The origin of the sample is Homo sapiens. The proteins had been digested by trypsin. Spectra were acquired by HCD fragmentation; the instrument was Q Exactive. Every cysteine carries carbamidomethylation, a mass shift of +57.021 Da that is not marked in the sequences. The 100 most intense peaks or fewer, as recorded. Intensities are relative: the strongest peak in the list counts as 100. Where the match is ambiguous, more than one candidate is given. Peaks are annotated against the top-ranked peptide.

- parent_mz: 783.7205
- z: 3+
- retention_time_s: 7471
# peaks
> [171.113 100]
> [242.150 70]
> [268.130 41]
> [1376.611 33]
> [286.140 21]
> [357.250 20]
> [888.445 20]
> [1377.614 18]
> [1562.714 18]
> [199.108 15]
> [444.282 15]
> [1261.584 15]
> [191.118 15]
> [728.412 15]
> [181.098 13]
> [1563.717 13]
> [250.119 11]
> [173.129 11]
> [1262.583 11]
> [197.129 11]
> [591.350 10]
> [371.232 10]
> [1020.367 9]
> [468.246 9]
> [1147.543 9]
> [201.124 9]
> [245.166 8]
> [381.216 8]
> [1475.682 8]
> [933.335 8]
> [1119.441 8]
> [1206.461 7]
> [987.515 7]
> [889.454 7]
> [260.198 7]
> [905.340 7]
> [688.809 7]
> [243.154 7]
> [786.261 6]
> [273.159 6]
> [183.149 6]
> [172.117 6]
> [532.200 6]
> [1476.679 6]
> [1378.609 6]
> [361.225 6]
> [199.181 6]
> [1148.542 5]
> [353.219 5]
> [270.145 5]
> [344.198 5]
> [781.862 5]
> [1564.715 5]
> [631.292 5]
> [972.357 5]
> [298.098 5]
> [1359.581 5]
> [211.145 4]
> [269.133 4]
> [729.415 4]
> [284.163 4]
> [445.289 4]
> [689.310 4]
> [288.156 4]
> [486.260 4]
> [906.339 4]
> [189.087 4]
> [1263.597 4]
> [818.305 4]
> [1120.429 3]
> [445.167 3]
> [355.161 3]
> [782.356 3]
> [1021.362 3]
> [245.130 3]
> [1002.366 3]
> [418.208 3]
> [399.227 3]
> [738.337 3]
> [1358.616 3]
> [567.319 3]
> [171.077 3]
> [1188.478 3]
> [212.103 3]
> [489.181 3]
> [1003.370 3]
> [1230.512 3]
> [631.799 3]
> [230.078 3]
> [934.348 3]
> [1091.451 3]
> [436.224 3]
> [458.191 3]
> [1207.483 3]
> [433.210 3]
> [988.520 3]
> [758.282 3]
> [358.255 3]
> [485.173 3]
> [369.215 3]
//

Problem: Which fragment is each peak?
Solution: 260.198 (y2 +LK) | 357.250 (y3 +P) | 444.282 (y4 +S) | 591.350 (y5 +F) | 728.412 (y6 +H) | 888.445 (y7 +C) | 987.515 (y8 +V) | 1147.543 (y9 +C) | 1261.584 (y10 +N) | 631.292 (y10(2+)) | 1376.611 (y11 +N[+0.9840]) | 688.809 (y11(2+)) | 1475.682 (y12 +V) | 738.337 (y12(2+)) | 1562.714 (y13 +S) | 781.862 (y13(2+)) | 171.113 (b2 +GI) | 242.150 (b3 +A) | 1359.581 (y11-NH3) | 171.077 (TS-H2O internal) | 173.129 (SI-CO internal) | 181.098 (PT-H2O internal) | 183.149 (PL-CO internal) | 189.087 (TS internal) | 199.108 (PT internal) | 201.124 (SI internal) | 211.145 (PL internal) | 230.078 (N[+0.9840]N internal) | 245.130 (FP internal) | 268.130 (PTS-H2O internal) | 270.145 (SIS-H2O internal) | 286.140 (PTS internal) | 288.156 (SIS internal) | 298.098 (CH internal) | 399.227 (PTSI internal) | 433.210 (FPTS internal) | 445.167 (CHF internal) | 486.260 (PTSIS internal) | 489.181 (VN[+0.9840]NC internal) | 532.200 (CHFS internal) | 172.117 (b2 13C) | 243.154 (b3 13C) | 269.133 (PTS-H2O internal 13C) | 358.255 (y3 13C) | 445.289 (y4 13C) | 631.799 (y10(2+) 13C) | 689.310 (y11(2+) 13C) | 729.415 (y6 13C) | 889.454 (y7 13C) | 988.520 (y8 13C) | 1148.542 (y9 13C) | 1262.583 (y10 13C) | 1377.614 (y11 13C) | 1378.609 (y11 13C2) | 1476.679 (y12 13C) | 1563.717 (y13 13C) | 1564.715 (y13 13C2)

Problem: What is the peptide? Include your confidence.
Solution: GIAFPTSISVN[+0.9840]NCVCHFSPLK
Match confidence: 0.99

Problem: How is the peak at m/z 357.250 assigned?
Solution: Assignment for m/z 357.250: y3, i.e. the last 3 residues (PLK), charge 1+.